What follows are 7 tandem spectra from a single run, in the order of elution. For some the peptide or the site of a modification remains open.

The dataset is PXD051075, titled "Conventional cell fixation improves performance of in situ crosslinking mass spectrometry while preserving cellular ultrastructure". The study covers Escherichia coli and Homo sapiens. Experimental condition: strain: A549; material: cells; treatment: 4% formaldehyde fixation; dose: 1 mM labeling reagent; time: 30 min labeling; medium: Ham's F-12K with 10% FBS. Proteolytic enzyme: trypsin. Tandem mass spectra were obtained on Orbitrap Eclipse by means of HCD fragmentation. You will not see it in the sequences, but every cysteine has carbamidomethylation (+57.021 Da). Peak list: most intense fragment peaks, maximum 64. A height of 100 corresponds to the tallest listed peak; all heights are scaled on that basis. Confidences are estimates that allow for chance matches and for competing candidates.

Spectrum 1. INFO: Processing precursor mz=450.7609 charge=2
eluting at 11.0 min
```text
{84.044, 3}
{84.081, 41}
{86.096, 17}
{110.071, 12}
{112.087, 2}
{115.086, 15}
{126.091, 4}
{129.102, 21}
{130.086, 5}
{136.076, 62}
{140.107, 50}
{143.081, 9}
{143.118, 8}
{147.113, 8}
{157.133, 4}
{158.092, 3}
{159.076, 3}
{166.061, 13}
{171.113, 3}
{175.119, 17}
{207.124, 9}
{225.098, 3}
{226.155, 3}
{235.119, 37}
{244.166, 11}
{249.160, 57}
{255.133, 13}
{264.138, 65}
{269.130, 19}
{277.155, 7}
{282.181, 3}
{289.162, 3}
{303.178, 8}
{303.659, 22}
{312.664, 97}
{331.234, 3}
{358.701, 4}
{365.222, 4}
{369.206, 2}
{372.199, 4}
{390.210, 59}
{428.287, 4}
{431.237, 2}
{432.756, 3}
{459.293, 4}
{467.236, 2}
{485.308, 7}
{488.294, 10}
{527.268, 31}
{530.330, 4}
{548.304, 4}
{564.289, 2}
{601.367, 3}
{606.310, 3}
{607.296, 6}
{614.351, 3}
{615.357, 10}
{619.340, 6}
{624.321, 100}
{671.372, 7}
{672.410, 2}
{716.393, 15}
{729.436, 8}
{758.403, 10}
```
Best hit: K(prop)PATAAGTK [low, 40%]
Assigned peaks: 84.081 = Imm-K-NH3; 129.102 = y1-H2O; 130.086 = y1-NH3; 147.113 = y1; 157.133 = a1; 282.181 = b2; 358.701 = y8²⁺; 548.304 = y6; 619.340 = y7; 716.393 = y8

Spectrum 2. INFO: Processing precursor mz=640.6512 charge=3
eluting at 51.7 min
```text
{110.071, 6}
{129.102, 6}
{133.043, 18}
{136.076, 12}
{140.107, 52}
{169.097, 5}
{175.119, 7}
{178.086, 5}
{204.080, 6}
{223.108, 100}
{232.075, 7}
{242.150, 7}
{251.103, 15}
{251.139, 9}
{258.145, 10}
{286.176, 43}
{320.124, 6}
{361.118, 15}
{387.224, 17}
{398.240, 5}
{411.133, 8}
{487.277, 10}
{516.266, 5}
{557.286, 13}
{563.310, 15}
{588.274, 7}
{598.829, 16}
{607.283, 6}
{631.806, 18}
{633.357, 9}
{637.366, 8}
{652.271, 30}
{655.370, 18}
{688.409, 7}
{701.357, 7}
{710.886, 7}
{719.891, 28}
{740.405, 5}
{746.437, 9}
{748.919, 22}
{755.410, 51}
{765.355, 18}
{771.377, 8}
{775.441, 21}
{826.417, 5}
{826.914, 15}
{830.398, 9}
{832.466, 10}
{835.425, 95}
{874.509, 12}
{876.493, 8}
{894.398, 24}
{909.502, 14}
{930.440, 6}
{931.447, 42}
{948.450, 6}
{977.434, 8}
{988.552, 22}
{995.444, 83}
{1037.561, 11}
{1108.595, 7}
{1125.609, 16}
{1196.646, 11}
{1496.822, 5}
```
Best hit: SYCAEIAHNVSSK(prop)NRK [high, 85%]
Mods: propionylation on K13
Formula: C80H130N26O27S
Protein match: Large ribosomal subunit protein eL32 (RPL32, P62910)
Order not shown by the fragments: S1-Y2, S12-K16
Assigned peaks: 110.071 = Imm-H; 129.102 = y1-H2O; 133.043 = Imm-C(cam); 136.076 = Imm-Y; 204.080 = int(CA-CO); 223.108 = a2; 232.075 = int(CA); 251.103 = b2; 361.118 = int(CAE); 411.133 = b3; 557.286 = y14³⁺; 563.310 = y9²⁺; 598.829 = y10²⁺; 655.370 = y11²⁺; 688.409 = y5; 710.886 = y12-H2O²⁺; 719.891 = y12²⁺; 755.410 = y13²⁺; 775.441 = y6; 826.417 = y14-H2O²⁺; 826.914 = y14-NH3²⁺; 835.425 = y14²⁺; 874.509 = y7; 988.552 = y8; 1108.595 = y9-NH3; 1125.609 = y9; 1196.646 = y10

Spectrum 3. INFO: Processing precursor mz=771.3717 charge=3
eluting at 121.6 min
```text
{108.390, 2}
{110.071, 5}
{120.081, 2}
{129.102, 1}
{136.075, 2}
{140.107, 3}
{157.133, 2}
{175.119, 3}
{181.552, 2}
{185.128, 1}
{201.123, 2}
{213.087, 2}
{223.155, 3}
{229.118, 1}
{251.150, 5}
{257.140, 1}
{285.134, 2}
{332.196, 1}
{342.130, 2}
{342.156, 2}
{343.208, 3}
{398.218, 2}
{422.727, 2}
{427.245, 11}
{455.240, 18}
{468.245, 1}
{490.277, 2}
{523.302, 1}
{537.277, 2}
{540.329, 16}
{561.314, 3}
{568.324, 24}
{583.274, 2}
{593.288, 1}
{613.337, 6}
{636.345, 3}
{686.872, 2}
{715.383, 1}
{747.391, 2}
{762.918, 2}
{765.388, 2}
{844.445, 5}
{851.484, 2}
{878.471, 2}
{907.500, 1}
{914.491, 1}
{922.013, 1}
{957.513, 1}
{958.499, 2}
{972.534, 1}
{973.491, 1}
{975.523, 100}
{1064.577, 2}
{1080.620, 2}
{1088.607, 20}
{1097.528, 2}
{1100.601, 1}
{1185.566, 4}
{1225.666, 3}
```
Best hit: AAATQPDAK(prop)DTPDEPWAFPAR picked at isotope +1 [low, 40%]
Assigned peaks: 120.081 = Imm-F; 175.119 = y1; 343.208 = y3; 422.727 = y7²⁺; 490.277 = y4; 561.314 = y5; 593.288 = y10²⁺; 747.391 = y6; 844.445 = y7; 973.491 = y8; 1185.566 = y10

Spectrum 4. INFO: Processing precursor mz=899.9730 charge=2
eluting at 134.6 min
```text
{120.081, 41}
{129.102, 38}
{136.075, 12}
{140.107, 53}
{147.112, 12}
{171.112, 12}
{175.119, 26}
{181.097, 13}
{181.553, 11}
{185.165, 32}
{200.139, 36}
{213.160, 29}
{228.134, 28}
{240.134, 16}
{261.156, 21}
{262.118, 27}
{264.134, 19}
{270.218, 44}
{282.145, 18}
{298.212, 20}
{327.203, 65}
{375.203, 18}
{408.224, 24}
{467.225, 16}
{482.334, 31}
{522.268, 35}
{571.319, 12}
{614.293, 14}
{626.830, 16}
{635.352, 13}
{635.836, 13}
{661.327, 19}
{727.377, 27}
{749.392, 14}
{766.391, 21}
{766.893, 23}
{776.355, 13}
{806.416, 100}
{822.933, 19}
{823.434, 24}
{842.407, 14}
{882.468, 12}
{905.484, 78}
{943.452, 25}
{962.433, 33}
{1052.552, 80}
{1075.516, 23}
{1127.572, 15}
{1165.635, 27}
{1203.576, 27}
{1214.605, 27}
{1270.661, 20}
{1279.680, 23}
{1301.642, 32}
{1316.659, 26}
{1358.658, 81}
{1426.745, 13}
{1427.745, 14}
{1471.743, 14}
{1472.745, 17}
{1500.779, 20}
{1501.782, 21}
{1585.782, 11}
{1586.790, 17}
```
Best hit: IVNLGSSK(prop)TDLFYER picked at isotope +1 [high, 90%]
Mods: propionylation on K8
Formula: C81H128N20O26
Protein match: PHD finger-like domain-containing protein 5A (PHF5A, Q7RTV0)
Order not shown by the fragments: I1-V2, Y13-E14
Assigned peaks: 120.081 = Imm-F; 136.075 = Imm-Y; 175.119 = y1; 185.165 = a2; 213.160 = b2; 327.203 = b3; 467.225 = y3; 614.293 = y4; 727.377 = y5; 842.407 = y6; 943.452 = y7; 1127.572 = y8; 1214.605 = y9; 1301.642 = y10; 1358.658 = y11; 1471.743 = y12; 1472.745 = y12 isotope; 1585.782 = y13; 1586.790 = y13 isotope

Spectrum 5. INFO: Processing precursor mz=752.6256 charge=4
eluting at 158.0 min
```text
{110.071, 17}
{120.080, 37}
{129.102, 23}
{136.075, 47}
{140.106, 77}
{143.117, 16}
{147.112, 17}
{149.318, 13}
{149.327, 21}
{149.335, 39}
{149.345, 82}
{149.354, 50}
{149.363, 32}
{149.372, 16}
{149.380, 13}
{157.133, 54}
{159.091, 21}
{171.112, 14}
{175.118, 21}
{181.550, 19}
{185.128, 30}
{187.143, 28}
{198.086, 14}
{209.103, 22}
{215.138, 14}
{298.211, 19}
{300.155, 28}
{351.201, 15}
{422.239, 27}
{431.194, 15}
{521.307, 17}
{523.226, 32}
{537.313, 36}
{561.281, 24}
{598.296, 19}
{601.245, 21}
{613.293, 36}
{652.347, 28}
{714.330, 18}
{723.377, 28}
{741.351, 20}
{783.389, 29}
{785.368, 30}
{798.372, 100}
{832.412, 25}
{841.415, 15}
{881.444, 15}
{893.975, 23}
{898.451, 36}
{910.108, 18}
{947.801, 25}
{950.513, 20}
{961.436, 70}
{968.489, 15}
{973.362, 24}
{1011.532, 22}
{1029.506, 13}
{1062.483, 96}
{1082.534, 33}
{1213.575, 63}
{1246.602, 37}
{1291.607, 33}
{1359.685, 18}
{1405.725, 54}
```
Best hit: HAAENPGKYNILGTNTIMDK(prop)MMVAGFK [high, 90%]
Mods: propionylation on K20
Formula: C132H211N35O39S3
Protein match: Heterogeneous nuclear ribonucleoprotein U (HNRNPU, Q00839)
Order not shown by the fragments: H1-A2, A3-N5, P6-I11, L12-T16, D19-K20, G25-F26
Assigned peaks: 110.071 = Imm-H; 120.080 = Imm-F; 129.102 = y1-H2O; 136.075 = Imm-Y; 147.112 = y1; 209.103 = b2; 351.201 = y3; 422.239 = y4; 431.194 = int(MDK(prop)); 521.307 = y5; 523.226 = b5; 561.281 = b16³⁺; 598.296 = b11²⁺; 652.347 = y6; 783.389 = y7; 832.412 = b16-H2O²⁺; 841.415 = b16²⁺; 1082.534 = y9; 1213.575 = y10

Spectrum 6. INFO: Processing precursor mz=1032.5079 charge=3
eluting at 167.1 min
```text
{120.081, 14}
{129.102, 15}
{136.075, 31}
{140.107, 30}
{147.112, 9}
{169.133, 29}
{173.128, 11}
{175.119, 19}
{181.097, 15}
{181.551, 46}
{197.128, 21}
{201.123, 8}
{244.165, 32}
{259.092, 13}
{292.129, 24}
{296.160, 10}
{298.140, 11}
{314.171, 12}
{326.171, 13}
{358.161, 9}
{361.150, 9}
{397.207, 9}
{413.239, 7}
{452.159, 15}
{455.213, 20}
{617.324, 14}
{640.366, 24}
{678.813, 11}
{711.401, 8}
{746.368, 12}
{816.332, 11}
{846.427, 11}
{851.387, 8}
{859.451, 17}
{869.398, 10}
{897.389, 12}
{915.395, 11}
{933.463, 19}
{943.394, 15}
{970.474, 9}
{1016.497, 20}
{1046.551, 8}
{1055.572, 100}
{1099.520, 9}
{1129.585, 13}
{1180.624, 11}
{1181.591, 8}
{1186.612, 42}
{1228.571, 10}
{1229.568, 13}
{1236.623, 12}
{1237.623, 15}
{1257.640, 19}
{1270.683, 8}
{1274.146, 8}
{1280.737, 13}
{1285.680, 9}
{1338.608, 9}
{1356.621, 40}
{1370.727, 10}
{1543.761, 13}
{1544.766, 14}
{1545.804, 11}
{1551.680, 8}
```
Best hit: EK(prop)VWAHYEEQPVEEVMPVLEEK(prop)ER [high, 90%]
Mods: propionylation on K2 and propionylation on K22
Formula: C139H211N33O45S
Protein match: Staphylococcal nuclease domain-containing protein 1 (SND1, Q7KZF4)
Order not shown by the fragments: E1-K2, W4-Y7, P11-V12, P17-V18, E21-E23
Assigned peaks: 136.075 = Imm-Y; 175.119 = y1; 296.160 = b2-H2O; 314.171 = b2; 326.171 = int(PVE); 358.161 = int(VEE); 413.239 = b3; 455.213 = int(PVEE); 617.324 = y4; 678.813 = b10²⁺; 746.368 = y5; 859.451 = y6; 970.474 = b7; 1055.572 = y8; 1099.520 = b8; 1186.612 = y9; 1228.571 = b9; 1229.568 = b9 isotope; 1285.680 = y10; 1338.608 = b10-H2O; 1356.621 = b10; 1543.761 = y12; 1544.766 = y12 isotope

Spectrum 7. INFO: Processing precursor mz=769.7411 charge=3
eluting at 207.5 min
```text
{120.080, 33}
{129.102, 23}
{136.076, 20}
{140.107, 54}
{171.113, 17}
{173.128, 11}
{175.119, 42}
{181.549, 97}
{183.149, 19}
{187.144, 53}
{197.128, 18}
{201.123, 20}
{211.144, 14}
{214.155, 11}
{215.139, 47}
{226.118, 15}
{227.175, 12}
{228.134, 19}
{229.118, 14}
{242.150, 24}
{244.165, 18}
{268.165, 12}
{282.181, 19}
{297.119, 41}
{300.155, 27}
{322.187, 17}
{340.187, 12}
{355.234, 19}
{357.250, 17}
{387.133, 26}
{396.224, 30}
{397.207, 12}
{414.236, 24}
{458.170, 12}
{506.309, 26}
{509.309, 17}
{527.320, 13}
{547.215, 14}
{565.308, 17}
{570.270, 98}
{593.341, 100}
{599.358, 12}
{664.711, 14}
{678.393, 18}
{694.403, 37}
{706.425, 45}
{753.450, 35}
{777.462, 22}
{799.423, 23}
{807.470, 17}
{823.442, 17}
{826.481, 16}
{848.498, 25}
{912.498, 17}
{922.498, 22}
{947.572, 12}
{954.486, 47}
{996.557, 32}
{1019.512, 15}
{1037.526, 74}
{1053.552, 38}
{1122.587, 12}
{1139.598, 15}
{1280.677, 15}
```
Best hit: LGELSDK(prop)IGSTIDDTISK(prop)FR [high, 90%]
Mods: propionylation on K7 and propionylation on K18
Formula: C101H167N25O36
Protein match: Clathrin interactor 1 (CLINT1, Q14677)
Order not shown by the fragments: L1-G2, L4-K7, G9-I12
Assigned peaks: 120.080 = Imm-F; 171.113 = b2; 175.119 = y1; 300.155 = b3; 322.187 = y2; 355.234 = int(K(prop)IG); 506.309 = y3; 593.341 = y4; 706.425 = y5; 799.423 = b7; 807.470 = y6; 912.498 = b8; 922.498 = y7; 1019.512 = y8-H2O; 1037.526 = y8; 1139.598 = b11-H2O